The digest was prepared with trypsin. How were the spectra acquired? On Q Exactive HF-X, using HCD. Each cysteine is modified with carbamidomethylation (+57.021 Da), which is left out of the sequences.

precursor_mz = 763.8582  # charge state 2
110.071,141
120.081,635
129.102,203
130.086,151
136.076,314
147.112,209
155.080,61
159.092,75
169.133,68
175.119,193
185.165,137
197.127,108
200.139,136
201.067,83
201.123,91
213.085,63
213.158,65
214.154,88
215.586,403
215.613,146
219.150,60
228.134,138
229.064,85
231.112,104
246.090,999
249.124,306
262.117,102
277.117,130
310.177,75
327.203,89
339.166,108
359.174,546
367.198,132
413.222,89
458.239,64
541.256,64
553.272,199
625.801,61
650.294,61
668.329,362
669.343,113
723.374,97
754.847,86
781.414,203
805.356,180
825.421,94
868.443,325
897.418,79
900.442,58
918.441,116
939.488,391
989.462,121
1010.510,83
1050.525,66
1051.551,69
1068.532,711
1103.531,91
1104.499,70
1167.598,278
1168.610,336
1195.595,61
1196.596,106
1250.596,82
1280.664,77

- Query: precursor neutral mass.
  Mass (neutral) 1525.702 Da, computed as (m/z − 1.00728) × 2.

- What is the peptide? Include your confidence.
  EFFNALHDWGYK
Certainty: 98%

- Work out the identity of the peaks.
  147.112 = y1; 310.177 = y2; 367.198 = y3; 553.272 = y4; 805.356 = y6; 918.441 = y7; 1103.531 = y9; 1250.596 = y10; 625.801 = y10 2+; 277.117 = b2; 129.102 = y1-H2O; 130.086 = y1-NH3; 650.294 = y5-H2O; 900.442 = y7-H2O; 249.124 = a2; 754.847 = parent-H2O 2+; 110.071 = immonium H; 120.081 = immonium F; 136.076 = immonium Y; 159.092 = immonium W